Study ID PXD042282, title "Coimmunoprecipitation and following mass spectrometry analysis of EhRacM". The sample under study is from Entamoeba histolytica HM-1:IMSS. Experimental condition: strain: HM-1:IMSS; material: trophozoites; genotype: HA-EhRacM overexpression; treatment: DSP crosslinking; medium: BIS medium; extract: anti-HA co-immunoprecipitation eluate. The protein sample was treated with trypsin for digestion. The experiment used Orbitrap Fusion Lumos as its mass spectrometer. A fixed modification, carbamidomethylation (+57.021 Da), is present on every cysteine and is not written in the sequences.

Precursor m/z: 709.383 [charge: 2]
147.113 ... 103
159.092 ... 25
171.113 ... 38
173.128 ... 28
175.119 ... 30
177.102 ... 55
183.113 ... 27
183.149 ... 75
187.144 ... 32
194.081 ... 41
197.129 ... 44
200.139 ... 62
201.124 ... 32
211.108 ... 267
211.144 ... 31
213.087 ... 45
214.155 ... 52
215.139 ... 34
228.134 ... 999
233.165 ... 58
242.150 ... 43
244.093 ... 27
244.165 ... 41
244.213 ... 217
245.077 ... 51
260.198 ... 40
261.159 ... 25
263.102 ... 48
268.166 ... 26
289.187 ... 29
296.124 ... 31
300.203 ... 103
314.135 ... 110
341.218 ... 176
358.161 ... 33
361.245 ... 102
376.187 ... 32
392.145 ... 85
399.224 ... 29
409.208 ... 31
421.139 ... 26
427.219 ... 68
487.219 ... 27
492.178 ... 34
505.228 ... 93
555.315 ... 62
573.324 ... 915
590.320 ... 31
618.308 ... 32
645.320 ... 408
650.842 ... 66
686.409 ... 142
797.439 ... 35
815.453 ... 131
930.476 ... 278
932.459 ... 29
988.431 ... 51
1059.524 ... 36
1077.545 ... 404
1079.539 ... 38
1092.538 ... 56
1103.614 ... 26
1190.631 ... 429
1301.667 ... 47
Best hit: VQLFDEIPDTLK 0.99
Modifications: none | Calculated mass: 1416.7500 Da | Explained intensity: 77% | Bonds covered: 9 of 11 | Protein: Uncharacterized protein (EHI_013190, C4LX85) | Position in protein: 752-763
Ion assignments:
mz,ion
147.113,y1
260.198,y2
361.245,y3
573.324,y5
686.409,y6
815.453,y7
930.476,y8
1077.545,y9
1190.631,y10
228.134,b2
341.218,b3
555.315,y5-H2O
797.439,y7-H2O
399.224,y7-H2O²⁺
1301.667,y11-NH3
650.842,y11-H2O²⁺
211.108,b2-NH3
200.139,a2
183.149,internal IP-CO
187.144,internal TL-CO
197.129,internal TL-H2O
211.144,internal IP
213.087,internal PD
214.155,internal QL-CO
215.139,internal TL
233.165,internal LF-CO
242.150,internal QL
245.077,internal DE
261.159,internal LF
263.102,internal FD
296.124,internal PDT-H2O
314.135,internal PDT
358.161,internal DEI
376.187,internal LFD
392.145,internal FDE
427.219,internal IPDT
505.228,internal LFDE